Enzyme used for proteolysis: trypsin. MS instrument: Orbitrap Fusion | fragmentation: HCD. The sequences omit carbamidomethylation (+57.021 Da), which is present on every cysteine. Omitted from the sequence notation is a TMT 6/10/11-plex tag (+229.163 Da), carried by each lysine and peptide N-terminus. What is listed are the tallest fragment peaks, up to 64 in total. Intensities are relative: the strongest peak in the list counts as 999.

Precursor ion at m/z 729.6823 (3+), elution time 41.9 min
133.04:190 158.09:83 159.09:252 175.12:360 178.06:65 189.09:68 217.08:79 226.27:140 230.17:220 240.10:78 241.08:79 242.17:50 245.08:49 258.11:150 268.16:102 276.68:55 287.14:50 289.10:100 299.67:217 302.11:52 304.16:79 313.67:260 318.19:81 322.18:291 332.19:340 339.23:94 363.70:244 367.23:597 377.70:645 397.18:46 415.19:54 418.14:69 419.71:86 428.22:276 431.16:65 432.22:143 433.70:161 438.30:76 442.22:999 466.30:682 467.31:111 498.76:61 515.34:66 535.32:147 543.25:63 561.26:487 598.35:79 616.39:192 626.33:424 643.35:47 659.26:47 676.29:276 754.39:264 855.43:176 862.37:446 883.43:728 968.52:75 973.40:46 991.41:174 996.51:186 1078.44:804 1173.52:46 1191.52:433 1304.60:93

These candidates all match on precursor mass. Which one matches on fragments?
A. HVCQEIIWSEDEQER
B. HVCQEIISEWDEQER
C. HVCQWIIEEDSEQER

The peptide is HVCQEIISEWDEQER (B). Matched ions (b and y): 18 for A, 20 for B and 10 for C.

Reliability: 0.99
What each peak is: immonium C(cam) = 133.04 | y1-17 = 158.09 | immonium W = 159.09 | y1 = 175.12 | internal-SE-28 = 189.09 | internal-SE = 217.08 | whole tag = 230.17 | internal-QE-18 = 240.10 | internal-DE = 245.08 | internal-QE = 258.11 | y2-17 = 287.14 | internal-CQ = 289.10 | internal-WD = 302.11 | y2 = 304.16 | b3^2+ = 313.67 | a1 = 339.23 | b1 = 367.23 | b4^2+ = 377.70 | y3-17 = 415.19 | internal-CQE = 418.14 | internal-EWD = 431.16 | y3 = 432.22 | b5-17^2+ = 433.70 | a2 = 438.30 | b5^2+ = 442.22 | b2 = 466.30 | b6^2+ = 498.76 | y4-18 = 543.25 | y4 = 561.26 | b3 = 626.33 | y5-17 = 659.26 | y5 = 676.29 | b4 = 754.39 | a5 = 855.43 | y6 = 862.37 | b5 = 883.43 | a6 = 968.52 | y7-18 = 973.40 | y7 = 991.41 | b6 = 996.51 | y8 = 1078.44 | y9-18 = 1173.52 | y9 = 1191.52 | y10 = 1304.60